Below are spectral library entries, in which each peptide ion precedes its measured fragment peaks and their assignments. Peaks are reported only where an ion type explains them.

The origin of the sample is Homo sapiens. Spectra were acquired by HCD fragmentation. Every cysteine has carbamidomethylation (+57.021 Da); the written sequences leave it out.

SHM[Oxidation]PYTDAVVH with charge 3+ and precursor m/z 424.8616
    110.071 [0.257] (H immonium)
    136.076 [0.848] (Y immonium)
    156.077 [1.000] (y1)
    171.113 [0.051] (internal AV)
    187.072 [0.047] (internal DA)
    217.082 [0.077] (internal TD)
    225.098 [0.376] (b2)
    255.144 [0.450] (y2)
    286.140 [0.084] (internal DAV)
    288.119 [0.090] (internal TDA)
    308.133 [0.051] (b3-CH4SO)
    354.214 [0.099] (y3)
    367.151 [0.085] (b6++)
    372.132 [0.506] (b3)
    387.187 [0.050] (internal TDAV)
    408.157 [0.046] (internal M[Oxidation]PY)
    418.857 [0.060] (prec-H2O+++)
    419.190 [0.063] (prec-NH3+++)
    469.183 [0.144] (b4)
    522.263 [0.065] (y5-H2O)
    540.275 [0.343] (y5)
    641.328 [0.270] (y6)
Match confidence: high

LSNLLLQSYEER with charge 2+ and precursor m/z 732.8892
    136.076 [0.035] (Y immonium)
    175.120 [0.098] (y1)
    200.140 [0.077] (internal NL-CO)
    202.082 [0.064] (internal SN)
    228.135 [0.058] (internal NL)
    297.156 [0.114] (b3-H2O)
    304.161 [0.100] (y2)
    315.167 [0.391] (b3)
    341.219 [0.051] (internal NLL)
    410.241 [0.082] (b4-H2O)
    428.251 [0.239] (b4)
    683.296 [0.361] (y5)
    794.338 [0.126] (y6-NH3)
    811.359 [0.405] (y6)
    924.441 [1.000] (y7)
    1037.522 [0.682] (y8)
    1150.615 [0.096] (y9)
Match confidence: high

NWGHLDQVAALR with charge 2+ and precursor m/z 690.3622
    110.071 [0.675] (H immonium)
    159.091 [0.292] (W immonium)
    167.092 [0.212] (internal GH-CO)
    175.119 [0.449] (y1)
    195.087 [0.377] (internal GH)
    251.149 [0.128] (internal HL)
    273.134 [0.589] (a2)
    284.101 [0.144] (b2-NH3)
    301.129 [0.327] (b2)
    308.171 [0.096] (internal GHL)
    358.148 [0.125] (b3)
    359.240 [0.154] (y3)
    430.277 [0.234] (y4)
    467.213 [0.160] (b8-NH3++)
    478.182 [0.093] (b4-NH3)
    495.209 [0.275] (b4)
    511.790 [0.446] (y9++)
    529.345 [0.161] (y5)
    540.299 [0.376] (y10++)
    608.297 [0.114] (b5)
    633.342 [0.206] (y11++)
    657.404 [0.528] (y6)
    681.849 [0.173] (prec-NH3++)
    682.351 [0.189] (prec-NH3++ iso1)
    772.429 [0.946] (y7)
    885.513 [1.000] (y8)
    1022.575 [0.340] (y9)
    1079.593 [0.718] (y10)
Match confidence: high

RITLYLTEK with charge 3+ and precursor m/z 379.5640
    129.103 [0.058] (y1-H2O)
    130.088 [0.051] (y1-NH3)
    136.077 [0.953] (Y immonium)
    147.114 [0.135] (y1)
    203.104 [0.029] (internal TE-CO)
    231.099 [0.032] (internal TE)
    242.200 [0.018] (a2)
    245.649 [0.069] (y4++)
    258.147 [0.072] (y2-H2O)
    270.195 [0.064] (b2)
    276.158 [0.105] (y2)
    318.176 [0.035] (y5-H2O++)
    327.181 [0.124] (y5++)
    343.248 [0.031] (a3)
    353.232 [0.134] (b3-H2O)
    359.196 [0.025] (y3-H2O)
    371.243 [0.511] (b3)
    377.206 [0.547] (y3)
    456.333 [0.185] (a4)
    466.317 [0.038] (b4-H2O)
    472.281 [0.139] (y4-H2O)
    484.328 [1.000] (b4)
    490.291 [0.622] (y4)
    619.399 [0.061] (a5)
    635.349 [0.043] (y5-H2O)
    647.393 [0.383] (b5)
    653.356 [0.360] (y5)
    760.478 [0.021] (b6)
    766.443 [0.026] (y6)
Match confidence: high

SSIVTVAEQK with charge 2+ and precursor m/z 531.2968
    129.102 [0.130] (y1-H2O)
    147.076 [0.094] (a2)
    147.113 [0.128] (y1)
    175.071 [0.119] (b2)
    258.143 [0.111] (y2-NH3)
    270.144 [0.576] (b3-H2O)
    275.171 [0.170] (y2)
    288.155 [0.261] (b3)
    386.204 [0.129] (y3-H2O)
    475.250 [0.276] (y4)
    574.320 [0.234] (y5)
    675.366 [1.000] (y6)
    774.433 [0.739] (y7)
    887.512 [0.116] (y8)
Match confidence: high

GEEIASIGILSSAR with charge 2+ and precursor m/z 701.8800
    159.077 [0.206] (a2)
    175.119 [0.116] (y1)
    187.072 [0.709] (b2)
    215.139 [0.097] (internal EI-CO)
    243.135 [0.108] (internal EI)
    246.157 [0.088] (y2)
    259.092 [0.116] (internal EE)
    316.115 [0.873] (b3)
    333.189 [0.349] (y3)
    401.204 [0.107] (a4)
    420.221 [0.736] (y4)
    429.199 [0.226] (b4)
    472.244 [0.134] (a5)
    500.236 [0.146] (b5)
    533.306 [0.629] (y5)
    569.256 [0.124] (b6-H2O)
    587.271 [0.127] (b6)
    646.392 [0.383] (y6)
    682.344 [0.207] (b7-H2O)
    816.498 [0.407] (y8)
    903.527 [1.000] (y9)
    956.551 [0.067] (y10-H2O)
    974.566 [0.827] (y10)
    1087.651 [0.092] (y11)
Match confidence: high